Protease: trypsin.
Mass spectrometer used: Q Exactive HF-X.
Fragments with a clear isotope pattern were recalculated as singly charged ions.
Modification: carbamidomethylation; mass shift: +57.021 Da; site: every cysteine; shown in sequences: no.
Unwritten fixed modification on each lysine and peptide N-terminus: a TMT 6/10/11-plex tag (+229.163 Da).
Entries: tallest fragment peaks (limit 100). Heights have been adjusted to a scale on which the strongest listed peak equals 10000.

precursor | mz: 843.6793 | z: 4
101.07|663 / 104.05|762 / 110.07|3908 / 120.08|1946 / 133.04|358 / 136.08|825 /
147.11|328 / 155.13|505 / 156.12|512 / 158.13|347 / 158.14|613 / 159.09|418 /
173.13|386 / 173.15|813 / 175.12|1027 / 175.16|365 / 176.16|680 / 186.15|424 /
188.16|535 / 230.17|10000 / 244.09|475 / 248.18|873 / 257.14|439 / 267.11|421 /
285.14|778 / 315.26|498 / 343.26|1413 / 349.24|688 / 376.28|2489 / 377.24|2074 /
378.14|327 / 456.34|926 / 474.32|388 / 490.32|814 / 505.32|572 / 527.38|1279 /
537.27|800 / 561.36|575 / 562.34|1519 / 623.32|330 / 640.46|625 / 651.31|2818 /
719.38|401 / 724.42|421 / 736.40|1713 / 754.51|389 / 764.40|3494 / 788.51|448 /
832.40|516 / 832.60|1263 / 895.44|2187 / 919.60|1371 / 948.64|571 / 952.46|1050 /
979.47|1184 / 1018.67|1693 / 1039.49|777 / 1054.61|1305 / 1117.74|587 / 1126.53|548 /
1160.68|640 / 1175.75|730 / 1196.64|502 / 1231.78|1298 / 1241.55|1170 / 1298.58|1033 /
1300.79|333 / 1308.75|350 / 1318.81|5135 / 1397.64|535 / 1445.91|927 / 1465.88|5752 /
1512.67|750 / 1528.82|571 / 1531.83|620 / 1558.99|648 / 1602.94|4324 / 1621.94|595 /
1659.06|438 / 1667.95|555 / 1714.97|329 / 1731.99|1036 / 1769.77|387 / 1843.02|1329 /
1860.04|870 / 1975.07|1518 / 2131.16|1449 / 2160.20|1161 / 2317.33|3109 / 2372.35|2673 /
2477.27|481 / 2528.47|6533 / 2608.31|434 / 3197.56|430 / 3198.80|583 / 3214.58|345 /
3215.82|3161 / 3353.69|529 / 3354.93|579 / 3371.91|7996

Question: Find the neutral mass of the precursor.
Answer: Result 3370.688 Da; calc: (m/z − 1.00728) × 4.

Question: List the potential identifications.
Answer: FCNIMGSSN[Deamidated]GVDQEHFSNVVKGEK
Conf.: firm
Alternatives: none

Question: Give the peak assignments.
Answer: {"376.28": "y1", "505.32": "y2", "562.34": "y3", "919.60": "y4", "1018.67": "y5", "1117.74": "y6", "1231.78": "y7", "1318.81": "y8", "1465.88": "y9", "1602.94": "y10", "1731.99": "y11", "1860.04": "y12", "1975.07": "y13", "2131.16": "y15", "2477.27": "y19", "2608.31": "y20", "377.24": "b1", "537.27": "b2", "651.31": "b3", "764.40": "b4", "895.44": "b5", "952.46": "b6", "1039.49": "b7", "1126.53": "b8", "1241.55": "b9", "1298.58": "b10", "1397.64": "b11", "1512.67": "b12", "1769.77": "b14", "1300.79": "y8-H2O", "1843.02": "y12-NH3", "349.24": "a1", "623.32": "a3", "736.40": "a4", "244.09": "internal DQ", "257.14": "internal HF-CO", "267.11": "internal EH", "285.14": "internal HF", "101.07": "Q immonium", "104.05": "M immonium", "110.07": "H immonium", "120.08": "F immonium", "133.04": "C(cam) immonium", "230.17": "tag ion"}

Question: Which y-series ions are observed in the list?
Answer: y1, y2, y3, y4, y5, y6, y7, y8, y9, y10, y11, y12, y13, y15, y19 and y20.

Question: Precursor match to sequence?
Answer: By calculation the m/z is 843.6796, which means an error of -0.4 ppm.

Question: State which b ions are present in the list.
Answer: b1, b2, b3, b4, b5, b6, b7, b8, b9, b10, b11, b12 and b14.